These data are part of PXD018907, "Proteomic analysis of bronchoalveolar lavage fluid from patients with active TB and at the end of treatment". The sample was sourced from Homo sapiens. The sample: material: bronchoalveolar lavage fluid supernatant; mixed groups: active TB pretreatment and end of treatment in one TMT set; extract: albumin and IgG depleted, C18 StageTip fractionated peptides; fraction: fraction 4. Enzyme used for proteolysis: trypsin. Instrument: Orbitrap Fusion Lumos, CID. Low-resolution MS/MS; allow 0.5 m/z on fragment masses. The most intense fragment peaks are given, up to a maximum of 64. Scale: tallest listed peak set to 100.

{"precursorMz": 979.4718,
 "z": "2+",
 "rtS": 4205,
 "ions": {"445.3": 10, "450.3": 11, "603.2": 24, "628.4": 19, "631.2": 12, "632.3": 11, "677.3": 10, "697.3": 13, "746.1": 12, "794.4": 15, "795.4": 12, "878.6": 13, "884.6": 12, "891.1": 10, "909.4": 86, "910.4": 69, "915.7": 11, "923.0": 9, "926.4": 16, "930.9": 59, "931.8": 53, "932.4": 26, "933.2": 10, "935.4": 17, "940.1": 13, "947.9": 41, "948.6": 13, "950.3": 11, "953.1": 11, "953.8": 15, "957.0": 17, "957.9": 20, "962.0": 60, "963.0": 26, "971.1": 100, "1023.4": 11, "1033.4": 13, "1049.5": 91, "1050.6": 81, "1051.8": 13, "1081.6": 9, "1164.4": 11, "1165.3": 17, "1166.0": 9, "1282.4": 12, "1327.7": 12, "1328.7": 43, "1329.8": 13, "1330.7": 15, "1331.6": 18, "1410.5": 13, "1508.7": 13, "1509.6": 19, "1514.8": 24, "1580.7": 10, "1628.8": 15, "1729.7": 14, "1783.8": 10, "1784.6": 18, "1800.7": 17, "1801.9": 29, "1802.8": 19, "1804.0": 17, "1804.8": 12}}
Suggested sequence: [TMT6plex]-TNWYDNGSNQVAFGR
Certainty: very strong
Molecular formula: C83[13C]4H125N24[15N]O27
Monoisotopic mass: 1956.9281 Da
Mass error: +0.5 ppm
Termini: one end was not made by the enzyme
Residues the ladder does not order: T1-N2, S8-N9, Q10-V11, A12-G14
Interpreted peaks:
445.3 b2
450.3 y4
603.2 a3
631.2 b3
677.3 y6
794.4 b4
878.6 y8
909.4 b5
935.4 y9
1023.4 b6
1049.5 y10
1164.4 y11
1327.7 y12
1508.7 b11
1783.8 b14